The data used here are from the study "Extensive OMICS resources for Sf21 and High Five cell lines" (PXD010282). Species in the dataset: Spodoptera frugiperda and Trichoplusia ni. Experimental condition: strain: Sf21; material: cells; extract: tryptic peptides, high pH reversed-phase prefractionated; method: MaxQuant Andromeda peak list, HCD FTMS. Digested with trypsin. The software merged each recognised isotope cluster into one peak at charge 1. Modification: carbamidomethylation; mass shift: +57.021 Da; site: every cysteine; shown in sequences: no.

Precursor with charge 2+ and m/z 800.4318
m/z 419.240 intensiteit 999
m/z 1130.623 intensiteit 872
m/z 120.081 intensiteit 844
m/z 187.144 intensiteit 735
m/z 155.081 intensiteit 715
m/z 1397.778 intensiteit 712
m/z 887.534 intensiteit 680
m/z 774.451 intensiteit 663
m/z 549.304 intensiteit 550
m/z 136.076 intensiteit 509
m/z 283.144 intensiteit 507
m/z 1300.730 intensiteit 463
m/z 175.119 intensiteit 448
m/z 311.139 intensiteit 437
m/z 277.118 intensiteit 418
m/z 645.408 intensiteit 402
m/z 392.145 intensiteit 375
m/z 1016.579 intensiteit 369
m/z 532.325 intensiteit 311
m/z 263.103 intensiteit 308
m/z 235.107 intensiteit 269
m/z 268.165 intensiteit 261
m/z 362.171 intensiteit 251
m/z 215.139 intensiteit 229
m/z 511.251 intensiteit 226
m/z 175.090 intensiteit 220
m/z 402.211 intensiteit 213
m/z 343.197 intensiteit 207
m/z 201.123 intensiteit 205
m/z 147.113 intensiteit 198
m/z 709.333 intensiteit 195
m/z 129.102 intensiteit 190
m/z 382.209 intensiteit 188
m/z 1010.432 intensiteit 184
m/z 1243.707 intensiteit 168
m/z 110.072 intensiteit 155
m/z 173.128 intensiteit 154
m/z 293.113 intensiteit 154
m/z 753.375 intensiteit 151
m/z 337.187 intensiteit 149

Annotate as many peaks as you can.
175.12 y1 | 419.24 y3 | 532.33 y4 | 645.41 y5 | 774.45 y6 | 887.53 y7 | 1016.58 y8 | 1130.62 y9 | 1243.71 y10 | 1300.73 y11 | 1397.78 y12 | 402.21 y3-NH3 | 175.09 a2 | 155.08 PG internal | 268.17 PGL internal | 382.21 PGLN internal | 511.25 PGLNE internal | 120.08 F immonium

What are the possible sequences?
MAPGLNELEIIPFR
Match confidence: very strong, 99%

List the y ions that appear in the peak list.
y1, y3, y4, y5, y6, y7, y8, y9, y10, y11 and y12.

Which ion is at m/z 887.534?
m/z: 887.534 | Ion: y7 | Description: the last 7 residues (LEIIPFR), charge 1+

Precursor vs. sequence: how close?
theoretical_mz=800.4318; error=0.0 ppm.